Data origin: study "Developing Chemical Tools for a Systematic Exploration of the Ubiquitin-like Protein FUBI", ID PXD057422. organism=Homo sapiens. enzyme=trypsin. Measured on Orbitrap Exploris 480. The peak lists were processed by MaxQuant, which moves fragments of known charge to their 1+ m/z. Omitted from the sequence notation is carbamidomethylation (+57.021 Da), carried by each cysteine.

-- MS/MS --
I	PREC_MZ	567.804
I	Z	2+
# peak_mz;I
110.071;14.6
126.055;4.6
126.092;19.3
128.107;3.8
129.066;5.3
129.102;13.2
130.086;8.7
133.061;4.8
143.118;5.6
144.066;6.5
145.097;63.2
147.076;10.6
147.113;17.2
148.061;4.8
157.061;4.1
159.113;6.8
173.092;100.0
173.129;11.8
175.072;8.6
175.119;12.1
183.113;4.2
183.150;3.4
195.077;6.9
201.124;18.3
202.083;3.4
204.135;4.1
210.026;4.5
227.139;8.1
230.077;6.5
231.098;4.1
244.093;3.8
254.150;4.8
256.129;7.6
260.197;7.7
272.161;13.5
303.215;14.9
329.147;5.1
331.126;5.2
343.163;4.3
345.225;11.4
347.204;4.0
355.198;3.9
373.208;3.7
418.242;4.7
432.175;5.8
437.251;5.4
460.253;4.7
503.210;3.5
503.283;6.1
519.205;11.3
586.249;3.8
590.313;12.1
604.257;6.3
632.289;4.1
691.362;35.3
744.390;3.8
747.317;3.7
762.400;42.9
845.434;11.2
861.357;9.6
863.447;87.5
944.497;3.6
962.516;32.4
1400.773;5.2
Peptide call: TAVTATSNEIK
Est. probability: 0.99
Next best: none in contention
Calculated monoisotopic mass: 1133.5928 Da | Bond coverage: 8 of 10 | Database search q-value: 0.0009 | Specificity: one end was not made by the enzyme | Residues the ladder does not order: T1-A2, N8-E9
Identified fragments: 129.102 (y1-H2O) | 130.086 (y1-NH3) | 145.097 (a2) | 147.113 (y1) | 173.092 (b2) | 173.129 (int VT-CO) | 183.113 (int VT-H2O) | 201.124 (int VT) | 202.083 (int SN) | 244.093 (int NE) | 254.150 (b3-H2O) | 260.197 (y2) | 272.161 (b3) | 331.126 (int SNE) | 355.198 (b4-H2O) | 373.208 (b4) | 432.175 (int TSNE) | 503.283 (y4) | 590.313 (y5) | 691.362 (y6) | 744.390 (y7-H2O) | 762.400 (y7) | 845.434 (y8-H2O) | 863.447 (y8) | 944.497 (y9-H2O) | 962.516 (y9)